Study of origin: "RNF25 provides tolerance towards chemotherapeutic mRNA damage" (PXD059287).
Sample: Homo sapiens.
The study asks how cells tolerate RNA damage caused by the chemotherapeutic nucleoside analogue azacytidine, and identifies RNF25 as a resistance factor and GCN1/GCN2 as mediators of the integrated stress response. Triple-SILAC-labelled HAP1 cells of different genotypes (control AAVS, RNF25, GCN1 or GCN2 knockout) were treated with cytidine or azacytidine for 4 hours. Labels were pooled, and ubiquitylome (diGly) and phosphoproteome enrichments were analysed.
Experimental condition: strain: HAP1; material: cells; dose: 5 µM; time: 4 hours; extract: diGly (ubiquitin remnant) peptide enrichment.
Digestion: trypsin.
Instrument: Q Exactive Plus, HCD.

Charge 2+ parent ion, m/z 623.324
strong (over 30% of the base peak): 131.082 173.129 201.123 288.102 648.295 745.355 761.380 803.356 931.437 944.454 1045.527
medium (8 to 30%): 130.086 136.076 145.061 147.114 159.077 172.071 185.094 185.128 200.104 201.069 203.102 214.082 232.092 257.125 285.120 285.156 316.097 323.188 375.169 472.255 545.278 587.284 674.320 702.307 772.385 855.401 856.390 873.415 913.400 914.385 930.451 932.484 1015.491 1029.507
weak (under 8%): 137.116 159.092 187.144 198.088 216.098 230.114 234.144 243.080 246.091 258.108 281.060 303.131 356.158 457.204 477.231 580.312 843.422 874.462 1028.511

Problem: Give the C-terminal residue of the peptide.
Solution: K, that is, lysine.

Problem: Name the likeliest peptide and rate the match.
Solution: TVNGLLGNDQSK, very strong

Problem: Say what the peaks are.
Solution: 130.086: y1-NH3+; 147.114: y1+; 173.129: a2+; 201.123: b2+; 234.144: y2+; 285.156: int. NGL; 477.231: y4+; 648.295: y6+; 761.380: y7+; 874.462: y8+; 1028.511: y10-NH3+; 1029.507: y10-NH3+ isotope; 1045.527: y10+

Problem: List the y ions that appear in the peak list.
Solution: y1, y2, y4, y6, y7, y8 and y10.

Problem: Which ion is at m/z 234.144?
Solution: The m/z 234.144 peak is y2+, meaning the last 2 residues (SK), charge 1+.

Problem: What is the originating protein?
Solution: Protein Jumonji (JARID2, Q92833), residues 58 to 69.